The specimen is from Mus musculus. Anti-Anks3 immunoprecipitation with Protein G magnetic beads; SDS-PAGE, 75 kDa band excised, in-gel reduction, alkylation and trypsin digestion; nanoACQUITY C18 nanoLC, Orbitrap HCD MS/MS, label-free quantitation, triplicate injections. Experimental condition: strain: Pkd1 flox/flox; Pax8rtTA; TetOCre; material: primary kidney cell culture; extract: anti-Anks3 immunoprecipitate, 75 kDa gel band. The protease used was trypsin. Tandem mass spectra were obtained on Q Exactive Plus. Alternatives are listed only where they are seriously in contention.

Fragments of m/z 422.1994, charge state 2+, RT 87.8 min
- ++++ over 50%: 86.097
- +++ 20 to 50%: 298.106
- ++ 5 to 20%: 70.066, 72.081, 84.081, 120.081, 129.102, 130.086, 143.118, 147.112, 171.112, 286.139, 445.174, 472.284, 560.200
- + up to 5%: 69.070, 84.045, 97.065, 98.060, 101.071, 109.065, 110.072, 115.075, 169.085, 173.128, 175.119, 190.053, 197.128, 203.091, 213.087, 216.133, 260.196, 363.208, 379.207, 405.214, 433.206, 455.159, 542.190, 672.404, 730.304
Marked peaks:
84.081 imm(K-NH3)
86.097 imm(L/I)
120.081 imm(F)
129.102 y(1)-H2O
130.086 y(1)-NH3
143.118 a(2)
147.112 y(1)
171.112 b(2)
286.139 GLD internal
298.106 y(2)
433.206 GLDF internal
445.174 y(3)
542.190 y(4)-H2O
560.200 y(4)
730.304 y(6)
Call: IGLDFC[Trioxidation]K (0.90)
Modified residues: trioxidation on C6
Molecular formula: C36H58N8O13S
Intensity explained: 74%
Bond coverage: 6 of 6
Neutral mass: 842.384 Da
Stretches of unproven order: none